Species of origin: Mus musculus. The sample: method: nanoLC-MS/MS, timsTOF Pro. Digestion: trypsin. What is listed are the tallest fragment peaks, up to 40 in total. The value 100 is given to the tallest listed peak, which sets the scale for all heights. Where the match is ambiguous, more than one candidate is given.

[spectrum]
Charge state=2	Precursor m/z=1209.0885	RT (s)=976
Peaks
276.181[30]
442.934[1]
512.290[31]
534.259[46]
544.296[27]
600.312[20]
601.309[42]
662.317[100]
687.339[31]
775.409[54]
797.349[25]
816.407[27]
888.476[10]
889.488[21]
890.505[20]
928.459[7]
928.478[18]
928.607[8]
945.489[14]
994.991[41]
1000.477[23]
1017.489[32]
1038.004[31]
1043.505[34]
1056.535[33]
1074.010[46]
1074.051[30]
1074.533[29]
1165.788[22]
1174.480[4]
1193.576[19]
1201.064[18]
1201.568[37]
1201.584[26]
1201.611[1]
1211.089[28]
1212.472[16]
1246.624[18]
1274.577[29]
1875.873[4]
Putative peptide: (+57.02)-DVASLGSQLQDTQELLQEETR (confidence 0.25)
Precursor neutral mass: 2416.162 Da
Labelled peaks: y4 = 534.259 | y5 = 662.317 | b7 = 687.339 | y6 = 775.409 | y7 = 888.476 | b9 = 928.478 | y8-NH3 = 1000.477 | y18++ = 1038.004 | b10 = 1056.535 | y10 = 1246.624